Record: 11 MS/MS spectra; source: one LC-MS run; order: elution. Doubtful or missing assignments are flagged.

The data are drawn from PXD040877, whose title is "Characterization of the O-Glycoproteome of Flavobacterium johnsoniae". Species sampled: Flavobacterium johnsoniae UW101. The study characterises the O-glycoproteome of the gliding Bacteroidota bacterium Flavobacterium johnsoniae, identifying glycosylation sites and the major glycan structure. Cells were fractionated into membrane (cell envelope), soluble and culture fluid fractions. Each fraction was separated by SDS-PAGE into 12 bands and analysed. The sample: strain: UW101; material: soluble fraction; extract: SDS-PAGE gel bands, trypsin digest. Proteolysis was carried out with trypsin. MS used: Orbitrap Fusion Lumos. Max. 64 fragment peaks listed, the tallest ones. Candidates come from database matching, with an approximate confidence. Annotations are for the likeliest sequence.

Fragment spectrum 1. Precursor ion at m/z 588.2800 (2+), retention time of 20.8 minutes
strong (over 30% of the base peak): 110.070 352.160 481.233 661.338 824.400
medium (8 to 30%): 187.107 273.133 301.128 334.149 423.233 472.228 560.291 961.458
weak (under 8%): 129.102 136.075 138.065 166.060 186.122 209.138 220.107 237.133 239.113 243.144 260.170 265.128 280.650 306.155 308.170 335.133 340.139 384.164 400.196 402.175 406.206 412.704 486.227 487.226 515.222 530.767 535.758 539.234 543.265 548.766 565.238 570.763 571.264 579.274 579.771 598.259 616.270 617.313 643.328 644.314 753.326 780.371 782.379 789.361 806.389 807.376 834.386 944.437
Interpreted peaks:
260.170,y2
423.233,y3
560.291,y4
280.650,y4++
661.338,y5
824.400,y6
412.704,y6++
961.458,y7
481.233,y7++
530.767,y8++
352.160,b3
515.222,b4
616.270,b5
753.326,b6
186.122,y1-NH3
243.144,y2-NH3
406.206,y3-NH3
543.265,y4-NH3
643.328,y5-H2O
644.314,y5-NH3
806.389,y6-H2O
807.376,y6-NH3
944.437,y7-NH3
472.228,y7-H2O++
334.149,b3-H2O
598.259,b5-H2O
187.107,a2
487.226,a4
579.274,p-H2O++
579.771,p-NH3++
209.138,internal VH-CO
237.133,internal VH
239.113,internal TH
273.133,internal HY-CO
301.128,internal HY
384.164,internal HYT-H2O
400.196,internal VHY
402.175,internal HYT
539.234,internal HYTH
565.238,internal YTHY
110.070,imm(H)
136.075,imm(Y)
Best match: DVHYTHYGR[+28.0313] [0.90]
Elemental formula: C53H74N16O15; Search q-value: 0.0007

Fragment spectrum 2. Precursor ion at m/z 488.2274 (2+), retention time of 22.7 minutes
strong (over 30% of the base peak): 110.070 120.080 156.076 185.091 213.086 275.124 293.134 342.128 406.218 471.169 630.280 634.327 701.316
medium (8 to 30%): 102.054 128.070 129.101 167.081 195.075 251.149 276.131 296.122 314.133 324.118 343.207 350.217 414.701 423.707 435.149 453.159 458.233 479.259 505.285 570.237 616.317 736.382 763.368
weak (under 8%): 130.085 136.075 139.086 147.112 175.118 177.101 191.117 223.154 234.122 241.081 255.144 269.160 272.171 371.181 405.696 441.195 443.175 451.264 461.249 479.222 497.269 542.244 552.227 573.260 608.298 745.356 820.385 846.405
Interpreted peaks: nothing assigned
Best match: no confident match

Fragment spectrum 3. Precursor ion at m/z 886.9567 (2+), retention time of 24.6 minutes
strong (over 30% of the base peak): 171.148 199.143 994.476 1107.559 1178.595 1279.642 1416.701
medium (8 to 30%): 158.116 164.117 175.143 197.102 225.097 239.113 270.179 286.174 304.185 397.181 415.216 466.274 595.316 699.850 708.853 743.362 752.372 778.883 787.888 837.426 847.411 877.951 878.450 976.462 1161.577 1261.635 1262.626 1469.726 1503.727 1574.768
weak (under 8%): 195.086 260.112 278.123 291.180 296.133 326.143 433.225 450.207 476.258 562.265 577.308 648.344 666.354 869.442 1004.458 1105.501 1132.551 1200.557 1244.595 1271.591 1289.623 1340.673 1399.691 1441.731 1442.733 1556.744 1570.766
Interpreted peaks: nothing assigned
Best match: no peptide assigned

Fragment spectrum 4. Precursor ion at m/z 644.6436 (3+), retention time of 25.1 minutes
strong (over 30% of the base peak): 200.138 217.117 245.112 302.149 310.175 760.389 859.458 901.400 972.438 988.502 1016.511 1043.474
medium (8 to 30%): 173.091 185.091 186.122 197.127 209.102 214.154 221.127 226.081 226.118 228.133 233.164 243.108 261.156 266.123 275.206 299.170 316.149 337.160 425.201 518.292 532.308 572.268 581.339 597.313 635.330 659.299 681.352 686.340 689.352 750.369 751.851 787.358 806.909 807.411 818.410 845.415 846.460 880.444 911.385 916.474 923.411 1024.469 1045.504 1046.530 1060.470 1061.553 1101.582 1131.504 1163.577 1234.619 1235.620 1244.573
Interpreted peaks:
275.206,y2
923.411,y7
1060.470,y8
1131.504,y9
845.415,y14++
243.108,b2
302.149,y5-NH3++
751.851,y12-NH3++
226.081,b2-NH3
Best match: NQGLQFIAHC[+57.0215]E[+14.0157]ETDKK [0.20]; else NQGLQFIAHC[+57.0215]EE[+14.0157]TDKK [0.20]; else none of these [0.60]
Same sequence; the site is what is uncertain.

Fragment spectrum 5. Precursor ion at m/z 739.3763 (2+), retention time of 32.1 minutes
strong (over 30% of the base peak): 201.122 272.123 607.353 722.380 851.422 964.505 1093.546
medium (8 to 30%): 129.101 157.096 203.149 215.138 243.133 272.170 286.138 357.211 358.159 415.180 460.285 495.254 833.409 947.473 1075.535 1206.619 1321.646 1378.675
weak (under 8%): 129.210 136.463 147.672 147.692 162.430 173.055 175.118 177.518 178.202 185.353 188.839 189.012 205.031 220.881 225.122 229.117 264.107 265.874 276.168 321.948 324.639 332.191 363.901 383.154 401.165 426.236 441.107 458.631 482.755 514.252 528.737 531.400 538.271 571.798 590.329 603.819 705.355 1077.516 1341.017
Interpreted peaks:
203.149,y1
332.191,y2
460.285,y3
607.353,y4
722.380,y5
851.422,y6
964.505,y7
482.755,y7++
1093.546,y8
1206.619,y9
603.819,y9++
1321.646,y10
1378.675,y11
157.096,b2
272.123,b3
514.252,b5
590.329,y4-NH3
705.355,y5-NH3
833.409,y6-H2O
947.473,y7-NH3
1075.535,y8-H2O
538.271,y8-H2O++
129.101,a2
173.055,internal GD
201.122,internal DI-CO
215.138,internal IE-CO
225.122,internal IE-H2O
229.117,internal DI
243.133,internal IE
276.168,internal FK
286.138,internal GDI
358.159,internal DIE
415.180,internal GDIE
Best match: VGDIELEDFKER[+28.0313] [0.85]; else none of these [0.15]
Elemental formula: C65H104N16O23; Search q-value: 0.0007

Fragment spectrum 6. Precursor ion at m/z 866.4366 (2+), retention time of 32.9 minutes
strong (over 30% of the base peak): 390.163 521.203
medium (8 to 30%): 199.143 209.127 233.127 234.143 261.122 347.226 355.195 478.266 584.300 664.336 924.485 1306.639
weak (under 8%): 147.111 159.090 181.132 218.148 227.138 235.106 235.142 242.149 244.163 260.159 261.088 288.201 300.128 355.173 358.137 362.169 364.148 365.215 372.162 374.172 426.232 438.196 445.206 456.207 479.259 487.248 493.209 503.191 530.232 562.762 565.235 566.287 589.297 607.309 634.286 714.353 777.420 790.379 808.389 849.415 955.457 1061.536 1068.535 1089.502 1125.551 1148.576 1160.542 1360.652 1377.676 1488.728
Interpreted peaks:
147.111,y1
218.148,y2
365.215,y3
479.259,y4
607.309,y5
664.336,y6
777.420,y7
924.485,y8
1061.536,y9
1148.576,y10
1306.639,y12
1377.676,y13
227.138,b2
355.195,b3
426.232,b4
584.300,b6
808.389,b8
955.457,b9
1068.535,b10
1125.551,b11
1360.652,y13-NH3
209.127,b2-H2O
566.287,b6-H2O
790.379,b8-H2O
199.143,a2
300.128,internal GQN
372.162,internal SHF
Best match: [+42.0106]-ALQAGTSHFLGQNFAK [0.90]
Elemental formula: C78H118N22O23; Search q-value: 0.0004

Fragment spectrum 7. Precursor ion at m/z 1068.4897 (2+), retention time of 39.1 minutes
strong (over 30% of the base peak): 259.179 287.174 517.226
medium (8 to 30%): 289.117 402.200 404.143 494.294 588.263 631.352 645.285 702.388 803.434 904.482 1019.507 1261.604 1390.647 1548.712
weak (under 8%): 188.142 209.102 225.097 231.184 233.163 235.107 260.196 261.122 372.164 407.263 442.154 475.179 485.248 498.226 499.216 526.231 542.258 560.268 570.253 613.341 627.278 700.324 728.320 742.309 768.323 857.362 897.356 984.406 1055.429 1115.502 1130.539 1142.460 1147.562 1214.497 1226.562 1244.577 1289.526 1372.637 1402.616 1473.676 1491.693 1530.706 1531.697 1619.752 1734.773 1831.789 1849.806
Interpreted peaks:
260.196,y2
407.263,y3
494.294,y4
631.352,y5
702.388,y6
803.434,y7
904.482,y8
1019.507,y9
1147.562,y10
1261.604,y11
1390.647,y12
1491.693,y13
1548.712,y14
1619.752,y15
1734.773,y16
1849.806,y17
287.174,b2
402.200,b3
517.226,b4
588.263,b5
645.285,b6
613.341,y5-H2O
1130.539,y10-NH3
1244.577,y11-NH3
1372.637,y12-H2O
1473.676,y13-H2O
1530.706,y14-H2O
1531.697,y14-NH3
1831.789,y17-H2O
499.216,b4-H2O
570.253,b5-H2O
627.278,b6-H2O
728.320,b7-H2O
857.362,b8-H2O
1214.497,b11-H2O
259.179,a2
560.268,a5
209.102,internal AH
225.097,internal HS
235.107,internal SF
372.164,internal HSF
485.248,internal HSFL
Best match: [+26.0157]-IFDDAGTENQDTTAHSFLK [0.65]; else none of these [0.35]

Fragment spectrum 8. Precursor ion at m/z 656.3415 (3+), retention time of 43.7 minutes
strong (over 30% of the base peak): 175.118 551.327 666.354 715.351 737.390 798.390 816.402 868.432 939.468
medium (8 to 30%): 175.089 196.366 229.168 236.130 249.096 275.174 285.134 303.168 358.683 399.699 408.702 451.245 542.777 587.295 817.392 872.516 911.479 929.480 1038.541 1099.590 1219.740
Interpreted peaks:
175.118,y1
551.327,y4
666.354,y5
737.390,y6
868.432,y7
939.468,y8
1038.541,y9
303.168,b2
587.295,b4
715.351,b5
816.402,b6
408.702,b6++
929.480,b7
1099.590,b9
798.390,b6-H2O
399.699,b6-H2O++
911.479,b7-H2O
275.174,a2
285.134,internal FH
Best match: [+42.0106]-IFFHQTLVAMADTFKR [0.90]
Elemental formula: C92H139N23O23S; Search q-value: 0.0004

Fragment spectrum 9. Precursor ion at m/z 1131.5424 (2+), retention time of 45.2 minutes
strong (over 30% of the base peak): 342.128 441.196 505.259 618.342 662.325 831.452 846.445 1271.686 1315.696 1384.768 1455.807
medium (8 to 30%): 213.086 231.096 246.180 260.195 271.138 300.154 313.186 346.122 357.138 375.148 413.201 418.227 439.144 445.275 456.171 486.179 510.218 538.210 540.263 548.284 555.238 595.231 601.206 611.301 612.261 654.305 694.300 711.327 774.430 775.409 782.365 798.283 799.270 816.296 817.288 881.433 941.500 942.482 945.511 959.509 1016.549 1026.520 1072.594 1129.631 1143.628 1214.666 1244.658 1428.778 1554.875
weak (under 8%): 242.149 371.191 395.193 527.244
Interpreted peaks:
260.195,y2
445.275,y4
548.284,y5
662.325,y6
775.409,y7
846.445,y8
945.511,y9
1016.549,y10
1129.631,y11
1244.658,y12
1315.696,y13
1428.778,y14
375.148,b4
357.138,b4-H2O
486.179,b5-H2O
601.206,b6-H2O
816.296,b8-H2O
242.149,internal AVA
300.154,internal IAD
346.122,internal TED
371.191,internal ADLA
Best match: SGETEDNTIADLAVALNCGQIK [0.99]
Elemental formula: C93H156N26O37S; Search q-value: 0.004

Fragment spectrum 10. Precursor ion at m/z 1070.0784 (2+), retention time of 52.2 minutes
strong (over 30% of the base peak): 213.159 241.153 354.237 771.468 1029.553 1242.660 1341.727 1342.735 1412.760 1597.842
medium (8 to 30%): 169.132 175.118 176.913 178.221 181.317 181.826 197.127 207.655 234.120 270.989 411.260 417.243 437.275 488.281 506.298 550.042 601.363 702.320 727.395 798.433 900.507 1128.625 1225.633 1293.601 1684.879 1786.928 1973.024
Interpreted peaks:
175.118,y1
417.243,y3
488.281,y4
601.363,y5
771.468,y7
900.507,y8
1029.553,y9
1128.625,y10
1242.660,y11
1341.727,y12
1412.760,y13
1597.842,y15
1684.879,y16
241.153,b2
354.237,b3
727.395,b7
798.433,b8
1225.633,y11-NH3
437.275,b4-H2O
213.159,a2
1342.735,y12 M+1
Best match: [+26.0157]-TILTSGQAVNVEEGILALER [0.75]; else none of these [0.25]

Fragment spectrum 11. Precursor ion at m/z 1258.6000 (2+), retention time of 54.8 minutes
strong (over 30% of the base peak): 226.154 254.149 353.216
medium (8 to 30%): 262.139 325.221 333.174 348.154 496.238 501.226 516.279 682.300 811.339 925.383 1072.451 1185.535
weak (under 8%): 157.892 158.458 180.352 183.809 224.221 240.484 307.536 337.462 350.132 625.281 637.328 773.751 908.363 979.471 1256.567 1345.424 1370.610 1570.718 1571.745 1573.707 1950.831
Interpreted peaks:
262.139,y2
333.174,y3
496.238,y4
625.281,y5
682.300,y6
811.339,y7
925.383,y8
1072.451,y9
1185.535,y10
1256.567,y11
1370.610,y12
1570.718,y14
254.149,b2
353.216,b3
516.279,b4
908.363,y8-NH3
226.154,a2
325.221,a3
350.132,internal GEY
Best match: [+26.0157]-NLVYTTIDSLNAIFNEGEYADK [0.90]
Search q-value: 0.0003